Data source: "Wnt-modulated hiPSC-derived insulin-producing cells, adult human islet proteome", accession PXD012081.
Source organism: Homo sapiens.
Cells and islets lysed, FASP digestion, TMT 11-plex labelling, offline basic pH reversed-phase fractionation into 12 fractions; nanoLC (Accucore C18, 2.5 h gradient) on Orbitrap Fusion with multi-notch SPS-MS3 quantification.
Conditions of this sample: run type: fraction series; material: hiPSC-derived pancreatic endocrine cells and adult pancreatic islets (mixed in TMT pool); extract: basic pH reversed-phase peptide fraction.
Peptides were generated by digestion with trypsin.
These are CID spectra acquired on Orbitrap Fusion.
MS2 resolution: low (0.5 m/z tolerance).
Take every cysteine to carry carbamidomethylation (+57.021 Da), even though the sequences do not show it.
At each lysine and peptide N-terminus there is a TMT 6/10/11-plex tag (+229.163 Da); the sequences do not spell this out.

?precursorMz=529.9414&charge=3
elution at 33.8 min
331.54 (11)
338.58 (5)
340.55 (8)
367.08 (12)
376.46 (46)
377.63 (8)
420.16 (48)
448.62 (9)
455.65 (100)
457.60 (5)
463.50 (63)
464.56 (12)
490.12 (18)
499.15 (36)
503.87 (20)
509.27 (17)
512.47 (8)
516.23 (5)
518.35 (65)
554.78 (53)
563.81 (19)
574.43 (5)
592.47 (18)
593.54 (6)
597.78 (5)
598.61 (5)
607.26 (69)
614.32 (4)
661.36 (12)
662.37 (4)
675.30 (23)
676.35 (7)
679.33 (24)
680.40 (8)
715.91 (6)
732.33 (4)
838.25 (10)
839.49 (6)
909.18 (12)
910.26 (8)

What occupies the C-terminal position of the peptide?
Lysine [K].

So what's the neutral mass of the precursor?
1586.802 Da = 3 × (m/z − 1.00728).

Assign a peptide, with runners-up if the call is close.
DAMQYASESK
Certainty: 0.99
Also possible: none close

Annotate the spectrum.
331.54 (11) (?)
338.58 (5) (?)
340.55 (8) (?)
367.08 (12) (?)
376.46 (46) (?)
377.63 (8) (?)
420.16 (48) (b5 2+)
448.62 (9) (?)
455.65 (100) (b6 2+)
457.60 (5) (y6 2+)
463.50 (63) (y2)
464.56 (12) (y2 iso1)
490.12 (18) (?)
499.15 (36) (b7 2+)
503.87 (20) (?)
509.27 (17) (?)
512.47 (8) (y7-H2O 2+)
516.23 (5) (?)
518.35 (65) (?)
554.78 (53) (?)
563.81 (19) (?)
574.43 (5) (y3-H2O)
592.47 (18) (y3)
593.54 (6) (y3 iso1)
597.78 (5) (b9-H2O 2+)
598.61 (5) (?)
607.26 (69) (b9 2+)
614.32 (4) (?)
661.36 (12) (y4-H2O)
662.37 (4) (?)
675.30 (23) (b4)
676.35 (7) (b4 iso1)
679.33 (24) (y4)
680.40 (8) (y4 iso1)
715.91 (6) (?)
732.33 (4) (y5-H2O)
838.25 (10) (b5)
839.49 (6) (?)
909.18 (12) (?)
910.26 (8) (?)

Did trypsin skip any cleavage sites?
No.

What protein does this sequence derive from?
Clathrin heavy chain 1 (CLTC, Q00610), residues 1536 to 1545.

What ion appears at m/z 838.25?
m/z 838.25: b5, the first 5 residues (DAMQY), charge 1+.

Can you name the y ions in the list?
y2, y3, y4 and y6.